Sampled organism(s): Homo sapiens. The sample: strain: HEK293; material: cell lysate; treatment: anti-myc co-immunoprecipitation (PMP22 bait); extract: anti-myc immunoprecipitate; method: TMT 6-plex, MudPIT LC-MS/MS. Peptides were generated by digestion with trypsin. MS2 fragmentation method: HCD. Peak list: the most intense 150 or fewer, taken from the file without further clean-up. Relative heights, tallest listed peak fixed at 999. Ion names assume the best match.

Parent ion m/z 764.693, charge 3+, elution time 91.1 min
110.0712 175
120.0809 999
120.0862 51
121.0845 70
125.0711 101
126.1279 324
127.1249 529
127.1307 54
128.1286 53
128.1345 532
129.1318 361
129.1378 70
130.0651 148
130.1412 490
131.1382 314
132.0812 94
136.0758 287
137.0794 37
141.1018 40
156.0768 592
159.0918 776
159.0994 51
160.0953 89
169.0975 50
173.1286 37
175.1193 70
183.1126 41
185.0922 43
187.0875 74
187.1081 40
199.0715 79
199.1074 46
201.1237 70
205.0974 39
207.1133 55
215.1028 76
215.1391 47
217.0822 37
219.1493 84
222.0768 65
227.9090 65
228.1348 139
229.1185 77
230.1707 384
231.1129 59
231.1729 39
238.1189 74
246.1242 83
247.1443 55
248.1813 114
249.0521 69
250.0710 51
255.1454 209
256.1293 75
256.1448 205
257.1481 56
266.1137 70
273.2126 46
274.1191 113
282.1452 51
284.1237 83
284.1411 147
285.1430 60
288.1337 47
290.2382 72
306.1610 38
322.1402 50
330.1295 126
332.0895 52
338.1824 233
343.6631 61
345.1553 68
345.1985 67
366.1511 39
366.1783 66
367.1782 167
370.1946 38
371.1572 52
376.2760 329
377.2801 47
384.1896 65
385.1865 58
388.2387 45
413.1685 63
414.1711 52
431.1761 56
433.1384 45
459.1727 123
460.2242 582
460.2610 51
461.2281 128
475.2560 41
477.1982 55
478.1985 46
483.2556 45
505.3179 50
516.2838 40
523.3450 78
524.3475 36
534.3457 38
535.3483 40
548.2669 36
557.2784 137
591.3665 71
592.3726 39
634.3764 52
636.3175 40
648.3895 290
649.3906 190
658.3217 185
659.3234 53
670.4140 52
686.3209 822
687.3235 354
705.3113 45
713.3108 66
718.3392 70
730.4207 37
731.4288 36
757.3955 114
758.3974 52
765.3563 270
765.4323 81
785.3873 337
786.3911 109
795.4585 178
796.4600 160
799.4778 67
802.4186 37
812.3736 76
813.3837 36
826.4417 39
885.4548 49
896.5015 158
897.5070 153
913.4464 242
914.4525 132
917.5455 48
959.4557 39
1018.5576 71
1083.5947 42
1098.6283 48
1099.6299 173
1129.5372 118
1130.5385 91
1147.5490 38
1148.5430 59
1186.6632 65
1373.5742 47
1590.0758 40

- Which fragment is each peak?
  110.07 Imm-H, 120.08 Imm-F, 121.08 Imm-F isotope, 126.13 tag reporter, 127.12 tag reporter, 127.13 tag reporter, 128.13 tag reporter, 128.13 tag reporter, 129.13 tag reporter, 129.14 tag reporter, 130.14 tag reporter, 131.14 tag reporter, 156.08 y1, 159.09 Imm-W, 160.10 Imm-W isotope, 187.11 int VD-CO, 201.12 int EV-CO, 215.10 int VD, 219.15 int FV-CO, 228.13 int VQ, 229.12 int EV, 230.17 tag ion, 231.17 tag ion isotope, 246.12 int SW-CO, 247.14 int FV, 255.15 y2, 274.12 int SW, 330.13 int VDD, 345.20 b1, 366.18 y3-H2O, 384.19 y3, 459.17 int DDVE, 460.22 b2, 461.23 b2 isotope, 477.20 int FVDD, 483.26 y4, 557.28 b3, 658.32 a4, 659.32 a4 isotope, 686.32 b4, 687.32 b4 isotope, 713.31 y6, 757.40 a5, 758.40 a5 isotope, 785.39 b5, 786.39 b5 isotope, 812.37 y7, 813.38 y7 isotope, 885.45 a6, 913.45 b6, 914.45 b6 isotope, 959.46 y8, 1129.54 b8-H2O, 1130.54 b8-H2O isotope, 1147.55 b8

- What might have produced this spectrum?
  {"[TMT6plex]-DDPEVQFSWFVDDVEVH": 0.99}

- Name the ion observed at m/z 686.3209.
  m/z 686.3209: b4, the first 4 residues (DDPE), charge 1+.